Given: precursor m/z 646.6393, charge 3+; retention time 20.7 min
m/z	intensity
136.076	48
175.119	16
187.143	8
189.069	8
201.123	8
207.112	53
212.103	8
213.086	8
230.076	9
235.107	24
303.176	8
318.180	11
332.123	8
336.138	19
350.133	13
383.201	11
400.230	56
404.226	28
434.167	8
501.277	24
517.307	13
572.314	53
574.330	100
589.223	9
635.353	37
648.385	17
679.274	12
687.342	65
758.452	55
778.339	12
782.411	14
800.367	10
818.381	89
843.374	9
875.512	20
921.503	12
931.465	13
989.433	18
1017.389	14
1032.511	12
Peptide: SFDSFGFNDYLAGLTQR
Assignment confidence: 99%
Matched intensity: 43%
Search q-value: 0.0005
Order not shown by the fragments: S1-F2, S4-D9, L11-A12
Fragment annotation: 175.119 (y1), 303.176 (y2), 404.226 (y3), 517.307 (y4), 574.330 (y5), 758.452 (y7), 921.503 (y8), 235.107 (b2), 350.133 (b3), 1017.389 (b9), 332.123 (b3-H2O), 207.112 (a2), 230.076 (internal ND), 434.167 (internal GFND), 136.076 (immonium Y)

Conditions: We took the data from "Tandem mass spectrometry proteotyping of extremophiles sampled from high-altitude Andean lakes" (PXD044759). Conditions of this sample: organism: unclassified Chromatiaceae bacterium; strain: isolate SS13; material: cells. Digest: trypsin. Instrument = Q Exactive HF.